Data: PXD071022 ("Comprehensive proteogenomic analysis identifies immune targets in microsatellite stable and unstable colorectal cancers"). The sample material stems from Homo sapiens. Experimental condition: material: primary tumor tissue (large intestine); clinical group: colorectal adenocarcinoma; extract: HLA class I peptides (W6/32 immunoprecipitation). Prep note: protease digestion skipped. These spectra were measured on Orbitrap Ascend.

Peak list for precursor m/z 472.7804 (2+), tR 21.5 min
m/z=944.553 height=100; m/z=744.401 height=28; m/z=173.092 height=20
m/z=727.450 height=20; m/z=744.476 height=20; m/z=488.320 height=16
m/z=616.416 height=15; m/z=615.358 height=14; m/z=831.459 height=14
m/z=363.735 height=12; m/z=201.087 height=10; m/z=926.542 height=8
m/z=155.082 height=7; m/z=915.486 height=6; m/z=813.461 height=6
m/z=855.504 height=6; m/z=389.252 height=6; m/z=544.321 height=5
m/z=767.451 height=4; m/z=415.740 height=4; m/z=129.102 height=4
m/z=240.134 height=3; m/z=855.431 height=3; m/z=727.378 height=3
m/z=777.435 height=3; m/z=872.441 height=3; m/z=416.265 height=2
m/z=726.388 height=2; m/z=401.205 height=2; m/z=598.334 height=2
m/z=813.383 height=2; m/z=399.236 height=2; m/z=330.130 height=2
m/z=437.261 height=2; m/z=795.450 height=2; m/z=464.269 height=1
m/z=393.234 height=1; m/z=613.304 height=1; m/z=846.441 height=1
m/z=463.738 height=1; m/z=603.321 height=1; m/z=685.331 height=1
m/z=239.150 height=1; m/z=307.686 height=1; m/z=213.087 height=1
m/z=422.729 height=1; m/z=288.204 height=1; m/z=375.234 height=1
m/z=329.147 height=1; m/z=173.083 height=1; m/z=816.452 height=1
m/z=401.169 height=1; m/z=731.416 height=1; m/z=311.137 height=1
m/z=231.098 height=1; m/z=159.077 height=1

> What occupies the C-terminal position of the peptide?
Leucine or isoleucine (L/I)

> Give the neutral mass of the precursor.
Using (m/z − 1.00728) × 2, the mass is 943.546 Da.

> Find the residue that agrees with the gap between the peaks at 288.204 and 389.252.
Peak-to-peak difference 101.048; matches threonine (T), residue mass 101.048.

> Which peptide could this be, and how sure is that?
AEQKVTRL, almost certain

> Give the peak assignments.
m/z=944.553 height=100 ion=p; m/z=744.401 height=28 ion=?; m/z=173.092 height=20 ion=a2
m/z=727.450 height=20 ion=y6-NH3; m/z=744.476 height=20 ion=y6; m/z=488.320 height=16 ion=y4
m/z=616.416 height=15 ion=y5; m/z=615.358 height=14 ion=?; m/z=831.459 height=14 ion=?
m/z=363.735 height=12 ion=y6-H2O 2+; m/z=201.087 height=10 ion=b2; m/z=926.542 height=8 ion=?
m/z=155.082 height=7 ion=?; m/z=915.486 height=6 ion=?; m/z=813.461 height=6 ion=b7
m/z=855.504 height=6 ion=y7-H2O; m/z=389.252 height=6 ion=y3; m/z=544.321 height=5 ion=?
m/z=767.451 height=4 ion=?; m/z=415.740 height=4 ion=?; m/z=129.102 height=4 ion=?
m/z=240.134 height=3 ion=?; m/z=855.431 height=3 ion=?; m/z=727.378 height=3 ion=?
m/z=777.435 height=3 ion=?; m/z=872.441 height=3 ion=?; m/z=416.265 height=2 ion=?
m/z=726.388 height=2 ion=?; m/z=401.205 height=2 ion=?; m/z=598.334 height=2 ion=?
m/z=813.383 height=2 ion=?; m/z=399.236 height=2 ion=?; m/z=330.130 height=2 ion=?
m/z=437.261 height=2 ion=y7 2+; m/z=795.450 height=2 ion=b7-H2O; m/z=464.269 height=1 ion=p-NH3 2+
m/z=393.234 height=1 ion=?; m/z=613.304 height=1 ion=?; m/z=846.441 height=1 ion=?
m/z=463.738 height=1 ion=?; m/z=603.321 height=1 ion=?; m/z=685.331 height=1 ion=?
m/z=239.150 height=1 ion=?; m/z=307.686 height=1 ion=?; m/z=213.087 height=1 ion=?
m/z=422.729 height=1 ion=?; m/z=288.204 height=1 ion=y2; m/z=375.234 height=1 ion=?
m/z=329.147 height=1 ion=b3; m/z=173.083 height=1 ion=?; m/z=816.452 height=1 ion=?
m/z=401.169 height=1 ion=?; m/z=731.416 height=1 ion=?; m/z=311.137 height=1 ion=b3-H2O
m/z=231.098 height=1 ion=?; m/z=159.077 height=1 ion=?

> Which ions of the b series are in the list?
b2, b3 and b7.

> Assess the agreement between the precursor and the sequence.
Theoretical m/z 472.7798; mass error +1.2 ppm.

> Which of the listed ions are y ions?
y2, y3, y4, y5, y6 and y7.

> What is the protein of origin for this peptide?
Early endosome antigen 1 (EEA1, Q15075), residues 189 to 196.